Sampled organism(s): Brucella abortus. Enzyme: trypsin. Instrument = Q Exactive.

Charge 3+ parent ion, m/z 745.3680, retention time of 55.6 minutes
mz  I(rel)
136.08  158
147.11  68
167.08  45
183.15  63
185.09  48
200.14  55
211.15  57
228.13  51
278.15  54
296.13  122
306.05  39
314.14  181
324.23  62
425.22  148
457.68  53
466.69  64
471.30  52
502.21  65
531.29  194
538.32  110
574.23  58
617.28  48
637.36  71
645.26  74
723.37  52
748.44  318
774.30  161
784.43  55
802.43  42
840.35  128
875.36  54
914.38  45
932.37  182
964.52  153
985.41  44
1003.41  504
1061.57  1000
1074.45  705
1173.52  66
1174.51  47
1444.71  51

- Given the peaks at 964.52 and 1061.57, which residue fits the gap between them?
  For a gap of 97.05, the match is proline (P), with residue mass 97.05.

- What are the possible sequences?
  YSDHAAETGAAVPSEPIIFMK - 99%

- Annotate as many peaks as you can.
  147.11 -> y1+, 278.15 -> y2+, 425.22 -> y3+, 748.44 -> y6+, 964.52 -> y8+, 1061.57 -> y9+, 531.29 -> y9++, 574.23 -> b5+, 645.26 -> b6+, 774.30 -> b7+, 875.36 -> b8+, 932.37 -> b9+, 466.69 -> b9++, 1003.41 -> b10+, 502.21 -> b10++, 1074.45 -> b11+, 1173.52 -> b12+, 457.68 -> b9-H2O++, 985.41 -> b10-H2O+, 167.08 -> internal-PS-H2O, 183.15 -> internal-PI-CO, 185.09 -> internal-PS, 211.15 -> internal-PI, 296.13 -> internal-PSE-H2O, 314.14 -> internal-PSE, 324.23 -> internal-PII, 471.30 -> internal-PIIF, 637.36 -> internal-PSEPII, 136.08 -> imm(Y)

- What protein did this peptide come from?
  Fumarylacetoacetate hydrolase family protein (BruAb1_0239, Q57FD8), residues 80 to 100.

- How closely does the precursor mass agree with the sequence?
  Theoretical m/z = 745.3648, thus error = +4.3 ppm.